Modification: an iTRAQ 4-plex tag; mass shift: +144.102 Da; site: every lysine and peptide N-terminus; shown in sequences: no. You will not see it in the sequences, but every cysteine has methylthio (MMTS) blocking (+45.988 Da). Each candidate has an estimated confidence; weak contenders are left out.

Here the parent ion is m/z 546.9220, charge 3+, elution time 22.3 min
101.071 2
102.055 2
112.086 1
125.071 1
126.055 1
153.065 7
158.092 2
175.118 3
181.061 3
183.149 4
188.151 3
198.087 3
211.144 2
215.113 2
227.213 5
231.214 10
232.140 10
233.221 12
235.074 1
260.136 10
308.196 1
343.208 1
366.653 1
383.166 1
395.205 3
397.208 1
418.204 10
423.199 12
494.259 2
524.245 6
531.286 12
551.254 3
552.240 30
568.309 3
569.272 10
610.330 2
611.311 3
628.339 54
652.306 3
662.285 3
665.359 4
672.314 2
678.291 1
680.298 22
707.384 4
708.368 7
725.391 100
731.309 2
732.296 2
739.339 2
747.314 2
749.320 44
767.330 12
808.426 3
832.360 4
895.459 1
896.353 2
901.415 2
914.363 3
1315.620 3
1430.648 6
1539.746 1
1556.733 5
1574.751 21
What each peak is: y1 (175.12) | y2 (232.14) | y4 (418.20) | y5 (531.29) | y6 (628.34) | y7 (725.39) | b1 (260.14) | b2 (423.20) | b3 (552.24) | b4 (680.30) | b5 (767.33) | b6 (914.36) | y1-NH3 (158.09) | y2-NH3 (215.11) | y6-H2O (610.33) | y6-NH3 (611.31) | y7-H2O (707.38) | y7-NH3 (708.37) | y8-CH4SO (808.43) | y9-CH4SO (895.46) | y12-CH4SO (1315.62) | b4-H2O (662.29) | b5-H2O (749.32) | b6-H2O (896.35) | a2 (395.21) | a3 (524.25) | a4 (652.31) | a5 (739.34) | internal PL-CO (183.15) | internal PL (211.14) | internal SM[+15.9949] (235.07) | internal PPL (308.20) | internal PLGE (397.21) | internal PPLGE (494.26) | immonium Q (101.07) | immonium E (102.06) | immonium R-NH3 (112.09)
Plausible peptides:
- DYEQSM[+15.9949]PPLGEGR | 0.99
Calculated mass: 1637.7477 Da; Precursor mass error: -2.2 ppm; Intensity explained: 77%; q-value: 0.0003; Residues whose order the peaks leave open: G10-E11

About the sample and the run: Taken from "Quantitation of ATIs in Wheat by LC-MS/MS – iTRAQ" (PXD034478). The study's record names Triticum aestivum and Triticum turgidum subsp. durum. The sample: material: wholemeal flour (grain); extract: total extractable protein (50% 1-propanol, Tris-HCl, DTT), tryptic peptides; itraq mix: control cultivar (114, 116) and ATI-silenced line (115, 117). The protein sample was treated with trypsin for digestion. The instrument used was Q Exactive HF.